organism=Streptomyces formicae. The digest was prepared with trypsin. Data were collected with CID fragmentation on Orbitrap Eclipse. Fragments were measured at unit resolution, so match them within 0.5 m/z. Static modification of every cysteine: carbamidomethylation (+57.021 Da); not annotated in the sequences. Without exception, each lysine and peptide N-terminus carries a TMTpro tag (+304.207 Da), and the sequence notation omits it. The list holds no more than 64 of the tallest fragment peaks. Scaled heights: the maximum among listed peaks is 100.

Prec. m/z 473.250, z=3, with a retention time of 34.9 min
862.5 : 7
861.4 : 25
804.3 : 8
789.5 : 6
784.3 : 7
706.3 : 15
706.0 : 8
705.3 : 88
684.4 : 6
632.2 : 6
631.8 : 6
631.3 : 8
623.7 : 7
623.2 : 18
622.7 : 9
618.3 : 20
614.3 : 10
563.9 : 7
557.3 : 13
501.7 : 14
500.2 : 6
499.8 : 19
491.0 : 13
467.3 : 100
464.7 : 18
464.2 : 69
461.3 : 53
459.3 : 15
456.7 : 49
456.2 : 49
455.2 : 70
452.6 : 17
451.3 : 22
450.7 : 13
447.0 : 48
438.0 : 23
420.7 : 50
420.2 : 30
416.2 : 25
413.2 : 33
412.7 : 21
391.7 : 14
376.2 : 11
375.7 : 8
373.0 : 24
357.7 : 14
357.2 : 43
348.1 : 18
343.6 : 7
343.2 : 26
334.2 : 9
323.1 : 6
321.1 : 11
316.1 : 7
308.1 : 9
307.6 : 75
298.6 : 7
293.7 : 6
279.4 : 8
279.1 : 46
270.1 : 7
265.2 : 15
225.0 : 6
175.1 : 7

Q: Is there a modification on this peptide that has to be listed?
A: No, there is none to report.

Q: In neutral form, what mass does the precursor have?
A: By the relation M = (m/z − 1.00728) × 3, M is 1416.728 Da.

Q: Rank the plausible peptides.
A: {"DHGVSSDQLR": 0.99}

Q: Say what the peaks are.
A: y1 = 175.1, y3 = 416.2, y5 = 618.3, y6 = 705.3, y7 = 804.3, y8 = 861.4, y9++ = 499.8, b1 = 420.2, b2 = 557.3, b2++ = 279.1, b3 = 614.3, b3++ = 307.6, b4++ = 357.2, b7++ = 501.7, b9++ = 622.7, b5-H2O++ = 391.7, p-H2O+++ = 467.3, y8 isotope = 862.5

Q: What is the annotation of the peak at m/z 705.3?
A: The signal at m/z 705.3 corresponds to y6, namely the last 6 residues (SSDQLR), charge 1+.

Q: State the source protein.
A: Transcriptional regulator, PadR family (KY5_5407c, A0A291QG53), residues 331 to 340.